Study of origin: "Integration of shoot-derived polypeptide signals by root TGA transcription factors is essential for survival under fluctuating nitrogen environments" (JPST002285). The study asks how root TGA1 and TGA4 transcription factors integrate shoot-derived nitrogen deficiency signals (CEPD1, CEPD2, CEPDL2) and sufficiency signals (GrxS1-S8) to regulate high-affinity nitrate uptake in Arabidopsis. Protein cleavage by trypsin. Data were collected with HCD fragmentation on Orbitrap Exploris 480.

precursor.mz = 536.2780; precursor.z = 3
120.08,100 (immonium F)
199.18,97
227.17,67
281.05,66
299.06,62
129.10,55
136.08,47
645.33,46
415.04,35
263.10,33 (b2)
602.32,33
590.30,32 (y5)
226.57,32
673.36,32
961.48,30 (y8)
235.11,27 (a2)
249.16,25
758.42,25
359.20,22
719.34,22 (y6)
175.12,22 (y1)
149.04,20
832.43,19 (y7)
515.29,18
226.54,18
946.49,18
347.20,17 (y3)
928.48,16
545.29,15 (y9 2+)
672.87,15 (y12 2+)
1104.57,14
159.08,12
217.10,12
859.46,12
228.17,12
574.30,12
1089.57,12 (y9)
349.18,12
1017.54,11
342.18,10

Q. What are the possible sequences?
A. FDVGVKEIEGWTAR
Probability: 99%

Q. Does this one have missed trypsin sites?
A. The missed-cleavage count is 1, with no cut after K6.

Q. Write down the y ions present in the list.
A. y1, y3, y5, y6, y7, y8, y9 and y12.

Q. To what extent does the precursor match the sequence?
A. The error is -1.8 ppm relative to the theoretical m/z of 536.2790.